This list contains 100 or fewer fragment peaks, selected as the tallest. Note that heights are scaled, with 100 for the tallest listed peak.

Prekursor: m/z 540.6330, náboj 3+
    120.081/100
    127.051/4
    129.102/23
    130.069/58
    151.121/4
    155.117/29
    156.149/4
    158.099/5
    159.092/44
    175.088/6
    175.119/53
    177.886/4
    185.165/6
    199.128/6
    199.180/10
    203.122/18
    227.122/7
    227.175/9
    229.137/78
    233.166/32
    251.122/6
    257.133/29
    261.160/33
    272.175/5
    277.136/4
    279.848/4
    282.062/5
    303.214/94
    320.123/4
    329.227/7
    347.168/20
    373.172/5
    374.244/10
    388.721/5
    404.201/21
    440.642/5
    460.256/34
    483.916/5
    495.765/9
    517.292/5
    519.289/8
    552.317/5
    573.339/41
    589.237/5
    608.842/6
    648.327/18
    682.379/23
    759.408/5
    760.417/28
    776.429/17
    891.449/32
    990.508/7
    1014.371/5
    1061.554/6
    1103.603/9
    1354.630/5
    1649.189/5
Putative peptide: [Delta:H(2)C(2)]-VMFLLVDKETDKR
Match probability: 85%
Could also be: nothing close
Mods: an acetaldehyde adduct on the N-terminus | Calculated monoisotopic mass: 1618.8753 Da | Intensity explained: 60% | Backbone bonds with an ion: 10 of 12 | Measured neutral mass: 1618.877 Da | Order not fixed by the main ion series: V1-M2, T10-D11
Fragment matches: y1 175.119, y2 303.214, y4 519.289, y5 648.327, y6 776.429, y6²⁺ 388.721, y7 891.449, y8 990.508, y8²⁺ 495.765, y9 1103.603, y9²⁺ 552.317, y10²⁺ 608.842, y11²⁺ 682.379, b2 257.133, b3 404.201, b4 517.292, y6-NH3 759.408, a2 229.137, int LL-CO 199.180, int LL 227.175, int FL-CO 233.166, int FL 261.160, int DKE 373.172, int FLL 374.244, Imm-F 120.081

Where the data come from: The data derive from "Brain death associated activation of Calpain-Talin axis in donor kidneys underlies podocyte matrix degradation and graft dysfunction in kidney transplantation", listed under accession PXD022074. The sample was taken from Homo sapiens. Sample details: run type: fraction series; material: kidney cortex biopsy, pooled; fraction: gel slice 11. Proteolysis was carried out with trypsin. Measured on Q Exactive HF.